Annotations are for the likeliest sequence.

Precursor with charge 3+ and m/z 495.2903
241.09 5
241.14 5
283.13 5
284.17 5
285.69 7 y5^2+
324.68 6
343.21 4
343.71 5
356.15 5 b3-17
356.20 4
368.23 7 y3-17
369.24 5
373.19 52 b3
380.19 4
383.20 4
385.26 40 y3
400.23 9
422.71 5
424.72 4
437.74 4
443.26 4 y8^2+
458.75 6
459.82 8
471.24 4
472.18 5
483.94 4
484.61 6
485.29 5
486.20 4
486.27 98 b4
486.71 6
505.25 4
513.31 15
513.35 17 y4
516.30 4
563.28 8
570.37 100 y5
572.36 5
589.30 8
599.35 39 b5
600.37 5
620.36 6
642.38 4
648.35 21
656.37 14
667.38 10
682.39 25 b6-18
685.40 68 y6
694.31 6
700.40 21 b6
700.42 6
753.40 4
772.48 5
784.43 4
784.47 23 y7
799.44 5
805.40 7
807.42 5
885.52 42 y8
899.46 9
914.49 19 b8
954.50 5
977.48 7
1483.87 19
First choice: RTDIITVDGKPLR
How sure: almost certain
Molecular formula: C64H114N20O20; Calculated monoisotopic mass: 1482.8518 Da; Precursor mass error: -1.9 ppm; Share of listed intensity explained: 65%; Backbone bonds with an ion: 8 of 12; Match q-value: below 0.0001; Source protein: Pseudouridine synthase (BruAb2_0201, Q579N9); Species: Brucella abortus; Neutral mass: 1482.849 Da; Residues whose order the peaks leave open: R1-D3, P11-R13

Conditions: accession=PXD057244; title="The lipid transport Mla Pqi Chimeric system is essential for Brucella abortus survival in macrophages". The sample was sourced from Brucella abortus. Sample details: material: cell lysate; extract: Strep-tag affinity pull-down of MpcA (MagStrep XT beads). Protease for the digest: trypsin. Recorded on timsTOF Pro.